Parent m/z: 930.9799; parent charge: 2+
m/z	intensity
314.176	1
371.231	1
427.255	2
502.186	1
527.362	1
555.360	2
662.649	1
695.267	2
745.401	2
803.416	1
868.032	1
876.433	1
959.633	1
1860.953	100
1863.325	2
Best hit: KEIAIAETEMPGLMATR [good]
Mods: none
Elemental formula: C79H137N21O26S2
Calculated mass: 1859.9485 Da
Mass error: -1.8 ppm
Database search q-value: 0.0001
Protein: Adenosylhomocysteinase (ahcY, Q9ABH0)
Residues: 17-33
Observed mass: 1859.945 Da
What each peak is: 371.231 -> b3, 555.360 -> b5, 745.401 -> y7, 876.433 -> y8, 1860.953 -> precursor

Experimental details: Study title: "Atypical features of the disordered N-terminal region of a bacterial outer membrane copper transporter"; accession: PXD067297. Species: Caulobacter vibrioides NA1000. The sample: strain: NA1000; medium: PYE. Protease: trypsin. The instrument used was timsTOF Pro.